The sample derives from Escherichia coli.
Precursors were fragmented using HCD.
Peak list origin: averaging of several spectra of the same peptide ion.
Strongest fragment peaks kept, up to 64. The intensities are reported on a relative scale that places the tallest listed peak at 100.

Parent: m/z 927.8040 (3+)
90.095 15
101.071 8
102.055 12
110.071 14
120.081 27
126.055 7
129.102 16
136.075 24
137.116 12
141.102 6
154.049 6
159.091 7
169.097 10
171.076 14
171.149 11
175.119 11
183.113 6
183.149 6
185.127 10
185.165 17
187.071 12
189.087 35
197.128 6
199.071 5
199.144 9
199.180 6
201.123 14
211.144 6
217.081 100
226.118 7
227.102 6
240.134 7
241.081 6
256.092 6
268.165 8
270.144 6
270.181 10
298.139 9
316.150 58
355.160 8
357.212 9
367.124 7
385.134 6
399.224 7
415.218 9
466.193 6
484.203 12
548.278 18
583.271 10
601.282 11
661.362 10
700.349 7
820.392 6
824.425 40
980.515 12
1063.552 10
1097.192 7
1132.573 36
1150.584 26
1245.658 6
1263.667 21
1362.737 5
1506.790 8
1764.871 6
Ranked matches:
1. SEVVEGVIVEEGSVISM(+57.02)GVYIGQSTR 80%
Interpreted peaks:
101.071 → imm. Q
102.055 → imm. E
136.075 → imm. Y
171.149 → int VV-CO
175.119 → y1
183.113 → int IS-H2O
187.071 → int EG
189.087 → a2
199.071 → b2-H2O
199.144 → int VV
201.123 → int IS
217.081 → b2
270.181 → int GVI
298.139 → b3-H2O
316.150 → b3
357.212 → int GSVI
399.224 → int EGVI
415.218 → b4
548.278 → y5
583.271 → b6-H2O
601.282 → b6
661.362 → y6
700.349 → b7
824.425 → y7
980.515 → y9